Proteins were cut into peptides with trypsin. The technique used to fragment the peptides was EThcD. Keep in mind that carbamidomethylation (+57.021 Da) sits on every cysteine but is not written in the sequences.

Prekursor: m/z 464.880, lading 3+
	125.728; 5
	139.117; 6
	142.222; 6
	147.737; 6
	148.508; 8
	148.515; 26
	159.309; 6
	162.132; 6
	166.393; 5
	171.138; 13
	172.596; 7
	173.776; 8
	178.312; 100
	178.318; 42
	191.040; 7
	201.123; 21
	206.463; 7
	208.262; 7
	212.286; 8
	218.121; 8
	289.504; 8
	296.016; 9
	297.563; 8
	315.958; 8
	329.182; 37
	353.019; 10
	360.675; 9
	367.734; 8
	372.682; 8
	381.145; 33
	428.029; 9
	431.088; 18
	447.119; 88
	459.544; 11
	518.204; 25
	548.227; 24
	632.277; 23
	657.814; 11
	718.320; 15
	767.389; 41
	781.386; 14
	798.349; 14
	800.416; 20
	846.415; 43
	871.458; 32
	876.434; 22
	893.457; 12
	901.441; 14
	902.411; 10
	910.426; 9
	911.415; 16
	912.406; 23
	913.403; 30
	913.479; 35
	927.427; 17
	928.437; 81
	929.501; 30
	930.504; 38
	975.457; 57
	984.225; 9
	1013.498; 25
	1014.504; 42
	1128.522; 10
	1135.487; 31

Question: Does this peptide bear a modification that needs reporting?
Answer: Yes, specifically oxidation on M1.

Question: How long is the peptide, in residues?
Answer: Length: 11 residues.

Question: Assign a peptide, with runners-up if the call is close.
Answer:
* M[+15.9949]TDHSIKECQK (99%)

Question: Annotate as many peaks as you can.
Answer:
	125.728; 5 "none"
	139.117; 6 "none"
	142.222; 6 "none"
	147.737; 6 "none"
	148.508; 8 "none"
	148.515; 26 "none"
	159.309; 6 "none"
	162.132; 6 "none"
	166.393; 5 "none"
	171.138; 13 "none"
	172.596; 7 "none"
	173.776; 8 "none"
	178.312; 100 "none"
	178.318; 42 "none"
	191.040; 7 "none"
	201.123; 21 "none"
	206.463; 7 "none"
	208.262; 7 "none"
	212.286; 8 "none"
	218.121; 8 "none"
	289.504; 8 "none"
	296.016; 9 "none"
	297.563; 8 "none"
	315.958; 8 "none"
	329.182; 37 "none"
	353.019; 10 "none"
	360.675; 9 "none"
	367.734; 8 "none"
	372.682; 8 "none"
	381.145; 33 "c(3)"
	428.029; 9 "none"
	431.088; 18 "none"
	447.119; 88 "none"
	459.544; 11 "none"
	518.204; 25 "c(4)"
	548.227; 24 "z(4)"
	632.277; 23 "c(10) 2+"
	657.814; 11 "none"
	718.320; 15 "c(6)"
	767.389; 41 "none"
	781.386; 14 "none"
	798.349; 14 "none"
	800.416; 20 "none"
	846.415; 43 "c(7)"
	871.458; 32 "none"
	876.434; 22 "z(7)"
	893.457; 12 "none"
	901.441; 14 "none"
	902.411; 10 "none"
	910.426; 9 "none"
	911.415; 16 "none"
	912.406; 23 "none"
	913.403; 30 "none"
	913.479; 35 "none"
	927.427; 17 "none"
	928.437; 81 "none"
	929.501; 30 "none"
	930.504; 38 "none"
	975.457; 57 "c(8)"
	984.225; 9 "none"
	1013.498; 25 "z(8)"
	1014.504; 42 "z(8)+H"
	1128.522; 10 "z(9)"
	1135.487; 31 "c(9)"

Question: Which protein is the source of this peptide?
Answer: Klotho (KL, Q9UEF7), residues 308 to 318.

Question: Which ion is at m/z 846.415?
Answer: m/z 846.415, ion c(7), the first 7 residues (MTDHSIK), charge 1+.